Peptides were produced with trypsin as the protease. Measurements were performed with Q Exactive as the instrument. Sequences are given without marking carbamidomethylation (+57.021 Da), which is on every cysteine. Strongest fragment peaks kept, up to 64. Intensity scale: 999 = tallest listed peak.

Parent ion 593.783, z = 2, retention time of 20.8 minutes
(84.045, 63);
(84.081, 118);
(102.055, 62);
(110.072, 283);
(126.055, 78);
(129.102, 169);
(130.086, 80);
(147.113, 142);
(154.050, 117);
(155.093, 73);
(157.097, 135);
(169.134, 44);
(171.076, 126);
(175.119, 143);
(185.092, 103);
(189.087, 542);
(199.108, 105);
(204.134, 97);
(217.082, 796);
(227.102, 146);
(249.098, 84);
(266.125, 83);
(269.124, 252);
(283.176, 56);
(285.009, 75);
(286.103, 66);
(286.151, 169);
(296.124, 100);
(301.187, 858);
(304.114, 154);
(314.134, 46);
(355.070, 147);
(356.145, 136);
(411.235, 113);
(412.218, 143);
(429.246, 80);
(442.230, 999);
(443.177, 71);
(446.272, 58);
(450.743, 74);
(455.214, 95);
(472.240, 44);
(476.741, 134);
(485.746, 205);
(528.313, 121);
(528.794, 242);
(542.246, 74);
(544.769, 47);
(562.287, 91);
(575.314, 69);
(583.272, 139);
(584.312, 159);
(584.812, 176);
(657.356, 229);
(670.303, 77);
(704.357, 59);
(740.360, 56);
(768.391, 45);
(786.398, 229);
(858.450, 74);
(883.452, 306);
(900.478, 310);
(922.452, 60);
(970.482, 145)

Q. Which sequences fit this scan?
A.
  SESPEEVQPGK | high, 99%

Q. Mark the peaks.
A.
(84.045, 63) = E-H2O immonium;
(84.081, 118) = K-NH3 immonium;
(102.055, 62) = E immonium;
(110.072, 283) = unknown;
(126.055, 78) = unknown;
(129.102, 169) = y1-H2O;
(130.086, 80) = y1-NH3;
(147.113, 142) = y1;
(154.050, 117) = unknown;
(155.093, 73) = unknown;
(157.097, 135) = internal SP-CO;
(169.134, 44) = unknown;
(171.076, 126) = unknown;
(175.119, 143) = unknown;
(185.092, 103) = internal SP;
(189.087, 542) = a2;
(199.108, 105) = internal PE-CO;
(204.134, 97) = y2;
(217.082, 796) = b2;
(227.102, 146) = internal PE;
(249.098, 84) = unknown;
(266.125, 83) = unknown;
(269.124, 252) = unknown;
(283.176, 56) = y3-H2O;
(285.009, 75) = unknown;
(286.103, 66) = b3-H2O;
(286.151, 169) = unknown;
(296.124, 100) = internal ESP-H2O;
(301.187, 858) = y3;
(304.114, 154) = b3;
(314.134, 46) = internal ESP;
(355.070, 147) = unknown;
(356.145, 136) = internal PEE;
(411.235, 113) = y4-H2O;
(412.218, 143) = y4-NH3;
(429.246, 80) = y4;
(442.230, 999) = y8++;
(443.177, 71) = internal ESPE;
(446.272, 58) = unknown;
(450.743, 74) = unknown;
(455.214, 95) = internal PEEV;
(472.240, 44) = unknown;
(476.741, 134) = y9-H2O++;
(485.746, 205) = y9++;
(528.313, 121) = y5;
(528.794, 242) = unknown;
(542.246, 74) = unknown;
(544.769, 47) = unknown;
(562.287, 91) = unknown;
(575.314, 69) = unknown;
(583.272, 139) = internal PEEVQ;
(584.312, 159) = unknown;
(584.812, 176) = unknown;
(657.356, 229) = y6;
(670.303, 77) = unknown;
(704.357, 59) = unknown;
(740.360, 56) = unknown;
(768.391, 45) = y7-H2O;
(786.398, 229) = y7;
(858.450, 74) = unknown;
(883.452, 306) = y8;
(900.478, 310) = unknown;
(922.452, 60) = unknown;
(970.482, 145) = y9

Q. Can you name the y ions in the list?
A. y1, y2, y3, y4, y5, y6, y7, y8 and y9.

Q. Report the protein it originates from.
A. Hypoxia up-regulated protein 1 (HYOU1, A0A671VD86), residues 936 to 946.